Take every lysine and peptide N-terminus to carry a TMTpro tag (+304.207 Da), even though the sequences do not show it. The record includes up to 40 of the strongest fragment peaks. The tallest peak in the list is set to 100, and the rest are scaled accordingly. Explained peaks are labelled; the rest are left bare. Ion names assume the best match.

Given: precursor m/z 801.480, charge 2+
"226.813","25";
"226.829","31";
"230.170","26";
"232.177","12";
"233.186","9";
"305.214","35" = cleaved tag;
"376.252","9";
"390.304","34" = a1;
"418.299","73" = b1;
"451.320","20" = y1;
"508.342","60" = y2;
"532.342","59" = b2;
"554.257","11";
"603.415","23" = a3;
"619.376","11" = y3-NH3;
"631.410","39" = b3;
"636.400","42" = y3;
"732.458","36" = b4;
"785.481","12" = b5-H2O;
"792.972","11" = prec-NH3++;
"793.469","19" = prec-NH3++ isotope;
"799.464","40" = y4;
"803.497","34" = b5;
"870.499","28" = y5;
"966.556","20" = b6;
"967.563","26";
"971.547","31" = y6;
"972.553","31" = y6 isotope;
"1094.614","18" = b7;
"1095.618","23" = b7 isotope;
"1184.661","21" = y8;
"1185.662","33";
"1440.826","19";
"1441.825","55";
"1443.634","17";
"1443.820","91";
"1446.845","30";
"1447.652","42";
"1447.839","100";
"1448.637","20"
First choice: INVTAYQGK
Confidence: very strong
Chemical formula: C60[13C]14H122N14[15N]4O20
Theoretical neutral mass: 1600.9434 Da
Backbone bonds with an ion: 8 of 8
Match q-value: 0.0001
Residues the ladder does not order: none

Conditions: Digestion enzyme: trypsin. Spectra from Orbitrap Fusion Lumos.